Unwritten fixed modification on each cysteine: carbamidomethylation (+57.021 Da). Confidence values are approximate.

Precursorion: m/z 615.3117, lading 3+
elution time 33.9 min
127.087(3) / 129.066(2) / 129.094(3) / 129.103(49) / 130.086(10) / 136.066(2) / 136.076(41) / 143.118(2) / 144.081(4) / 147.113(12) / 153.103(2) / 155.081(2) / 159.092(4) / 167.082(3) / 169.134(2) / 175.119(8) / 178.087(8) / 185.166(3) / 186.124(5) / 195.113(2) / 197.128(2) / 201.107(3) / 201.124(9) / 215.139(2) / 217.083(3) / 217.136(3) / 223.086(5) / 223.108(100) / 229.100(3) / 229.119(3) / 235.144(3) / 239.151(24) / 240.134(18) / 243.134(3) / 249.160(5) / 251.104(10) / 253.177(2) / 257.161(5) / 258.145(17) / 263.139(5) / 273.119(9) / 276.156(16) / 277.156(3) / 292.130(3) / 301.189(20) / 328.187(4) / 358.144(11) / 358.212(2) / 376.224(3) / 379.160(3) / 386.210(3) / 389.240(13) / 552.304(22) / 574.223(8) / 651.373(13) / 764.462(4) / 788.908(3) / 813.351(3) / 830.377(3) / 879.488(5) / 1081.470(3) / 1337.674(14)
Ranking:
1. SYQKPMETDLVYIEK [0.99]
Modified residues: none
Formula: C83H130N18O27S
Intensity explained: 73%
Bonds covered: 10 of 14
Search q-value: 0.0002
Source protein: Protein Wnt-7b (Wnt7b, P28047)
Residues: 259-273
Protein's organism: Mus musculus
Neutral mass: 1842.913 Da
Stretches of unproven order: S1-Y2, P5-T8
Identified fragments: 129.103 = y1-H2O, 130.086 = y1-NH3, 136.076 = Imm-Y, 147.113 = y1, 201.107 = internal PM-CO, 201.124 = internal DL-CO, 215.139 = internal IE-CO, 217.083 = internal TD, 223.108 = a2, 229.100 = internal PM, 229.119 = internal DL, 235.144 = internal VY-CO, 243.134 = internal IE, 249.160 = internal YI-CO, 251.104 = b2, 257.161 = internal QK, 258.145 = y2-H2O, 263.139 = internal VY, 276.156 = y2, 277.156 = internal YI, 292.130 = internal YQ, 328.187 = internal DLV, 358.144 = internal PME, 376.224 = internal LVY, 379.160 = b3, 389.240 = y3, 552.304 = y4, 574.223 = internal PMETD, 651.373 = y5, 764.462 = y6, 788.908 = y13-NH3++, 879.488 = y7, 1337.674 = y11

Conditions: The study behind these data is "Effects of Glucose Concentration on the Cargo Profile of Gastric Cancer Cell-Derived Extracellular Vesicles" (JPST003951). Species sampled: Mus musculus. Recorded for this sample: strain: GAN-KP gastric cancer cells; material: extracellular vesicles from conditioned medium. Peptides were generated by digestion with trypsin. Spectra from Q Exactive.